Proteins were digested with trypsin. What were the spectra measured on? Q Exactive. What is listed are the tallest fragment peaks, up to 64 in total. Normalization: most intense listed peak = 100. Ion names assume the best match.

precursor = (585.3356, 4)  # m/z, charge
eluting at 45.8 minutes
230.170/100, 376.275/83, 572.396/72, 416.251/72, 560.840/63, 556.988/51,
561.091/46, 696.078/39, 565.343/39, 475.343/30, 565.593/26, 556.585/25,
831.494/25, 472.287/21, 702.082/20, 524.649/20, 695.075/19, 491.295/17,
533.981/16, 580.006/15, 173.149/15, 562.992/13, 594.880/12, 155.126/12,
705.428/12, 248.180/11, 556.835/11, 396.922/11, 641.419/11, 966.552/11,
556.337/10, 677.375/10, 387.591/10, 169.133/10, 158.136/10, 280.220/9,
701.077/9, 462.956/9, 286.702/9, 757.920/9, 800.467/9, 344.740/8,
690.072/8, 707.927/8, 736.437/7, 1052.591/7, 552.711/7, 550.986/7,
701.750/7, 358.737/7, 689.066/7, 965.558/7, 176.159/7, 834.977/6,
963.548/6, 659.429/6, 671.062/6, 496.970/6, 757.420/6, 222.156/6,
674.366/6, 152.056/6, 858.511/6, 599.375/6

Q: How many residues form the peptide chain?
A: Residues: 12.

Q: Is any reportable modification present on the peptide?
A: Yes. To be listed: a TMT 6/10/11-plex tag on the N-terminus, a TMT 6/10/11-plex tag on K1, a TMT 6/10/11-plex tag on K4, phosphorylation on S9 and a TMT 6/10/11-plex tag on K12.

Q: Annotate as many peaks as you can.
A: 376.275 y1 +K(tmt), 475.343 y2 +V, 572.396 y3 +P, 286.702 y3++, 358.737 b2++ +(tmt)-K(tmt)E, 831.494 b3 +D, 416.251 b3++, 594.880 b4++ +K(tmt), 396.922 b4+++, 707.927 b6++ +PE, 472.287 b6+++, 736.437 b7++ +G, 491.295 b7+++, 800.467 b8++ +Q, 533.981 b8+++, 641.419 y4-H3PO4, 1052.591 y8-H3PO4, 705.428 y9-H3PO4++, 834.977 b9-H3PO4++, 560.840 parent-H3PO4++++, 230.170 tag ion, 561.091 parent-H3PO4++++ isotope

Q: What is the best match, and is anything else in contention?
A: (tmt)-K(tmt)EDK(tmt)PEGQS(ph)PVK(tmt)
ID confidence: almost certain, 99%